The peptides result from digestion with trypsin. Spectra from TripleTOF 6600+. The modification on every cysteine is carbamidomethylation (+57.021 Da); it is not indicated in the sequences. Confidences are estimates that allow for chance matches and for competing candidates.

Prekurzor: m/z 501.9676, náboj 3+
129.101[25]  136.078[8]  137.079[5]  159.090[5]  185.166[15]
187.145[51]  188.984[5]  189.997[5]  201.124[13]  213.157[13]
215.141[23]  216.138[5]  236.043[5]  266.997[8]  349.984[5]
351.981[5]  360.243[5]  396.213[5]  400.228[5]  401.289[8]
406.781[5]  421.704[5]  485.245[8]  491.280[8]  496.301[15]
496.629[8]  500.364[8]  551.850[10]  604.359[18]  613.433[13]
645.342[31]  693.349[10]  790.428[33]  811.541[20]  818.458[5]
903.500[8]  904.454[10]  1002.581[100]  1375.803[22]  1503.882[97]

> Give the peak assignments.
136.078 [imm. Y], 137.079 [b3(2+)], 216.138 [b2], 401.289 [y3], 496.301 [precursor-17(3+)], 500.364 [y4], 551.850 [y9(2+)], 613.433 [y5], 693.349 [b6], 811.541 [y7], 1375.803 [y12], 1503.882 [precursor]

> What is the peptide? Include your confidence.
KSGEYKPTLVLLR (firm, 99%)